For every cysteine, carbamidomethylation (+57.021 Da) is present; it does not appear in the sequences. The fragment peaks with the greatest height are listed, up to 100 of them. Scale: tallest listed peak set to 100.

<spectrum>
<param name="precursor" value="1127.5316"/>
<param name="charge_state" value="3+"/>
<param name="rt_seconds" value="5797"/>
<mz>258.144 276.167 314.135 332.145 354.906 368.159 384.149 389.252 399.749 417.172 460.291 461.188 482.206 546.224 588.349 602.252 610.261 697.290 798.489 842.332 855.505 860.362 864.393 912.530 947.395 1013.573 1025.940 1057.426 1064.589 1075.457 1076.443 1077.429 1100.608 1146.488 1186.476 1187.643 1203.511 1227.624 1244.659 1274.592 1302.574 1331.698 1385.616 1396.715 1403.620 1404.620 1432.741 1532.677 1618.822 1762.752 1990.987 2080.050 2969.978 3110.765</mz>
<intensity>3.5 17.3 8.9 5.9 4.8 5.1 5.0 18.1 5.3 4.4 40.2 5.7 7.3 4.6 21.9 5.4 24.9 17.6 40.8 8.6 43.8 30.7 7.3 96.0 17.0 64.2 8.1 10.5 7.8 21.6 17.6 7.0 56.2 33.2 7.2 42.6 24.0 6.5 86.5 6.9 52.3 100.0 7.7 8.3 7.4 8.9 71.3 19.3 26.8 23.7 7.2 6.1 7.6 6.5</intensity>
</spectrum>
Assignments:
| m/z | ion |
|---|---|
| 276.167 | y2 +TR |
| 389.252 | y3 +L |
| 460.291 | y4 +A |
| 588.349 | y5 +Q |
| 798.489 | y7 +PL |
| 399.749 | y7²⁺ |
| 855.505 | y8 +G |
| 912.530 | y9 +G |
| 1013.573 | y10 +T |
| 1100.608 | y11 +S |
| 1187.643 | y12 +S |
| 1244.659 | y13 +G |
| 1331.698 | y14 +S |
| 1432.741 | y15 +T |
| 1618.822 | y16 +W |
| 368.159 | b3 +TEH |
| 482.206 | b4 +N |
| 610.261 | b5 +Q |
| 697.290 | b6 +S |
| 860.362 | b7 +Y |
| 947.395 | b8 +S |
| 1075.457 | b9 +Q |
| 1146.488 | b10 +A |
| 1203.511 | b11 +G |
| 602.252 | b11²⁺ |
| 1302.574 | b12 +V |
| 1403.620 | b13 +T |
| 1532.677 | b14 +E |
| 1762.752 | b16 +TE |
| 1227.624 | y13-NH3 |
| 842.332 | b7-H2O |
| 1057.426 | b9-H2O |
| 1186.476 | b11-NH3 |
| 1385.616 | b13-H2O |
| 258.144 | internal GVT |
| 314.135 | internal TET-H2O |
| 332.145 | internal TET |
| 461.188 | internal TETE |
| 546.224 | internal ETEW |
| 1404.620 | b13+i |
Possible identities:
#1 TEHNQSYSQAGVTETEWTSGSSTGGPLQALTR, 0.99
Formula: C141H218N42O55
Theoretical neutral mass: 3379.5553 Da
Mass error: +5.2 ppm
Matched intensity: 91%
Bonds covered: 26 of 31
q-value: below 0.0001
Source protein: Lamina-associated polypeptide 2, isoforms beta/delta/epsilon/gamma (Tmpo, Q61029)
Observed mass: 3379.573 Da
Residues whose order the peaks leave open: T1-H3, T15-E16, P26-L27, T31-R32

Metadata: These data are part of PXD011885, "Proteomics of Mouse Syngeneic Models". The origin of the sample is Mus musculus. Sample conditions: strain: EL4; tumor type: T cell lymphoma; extract: membrane-enriched fraction. Digestion protease: trypsin. The spectra come from Q Exactive, and fragmentation was by HCD.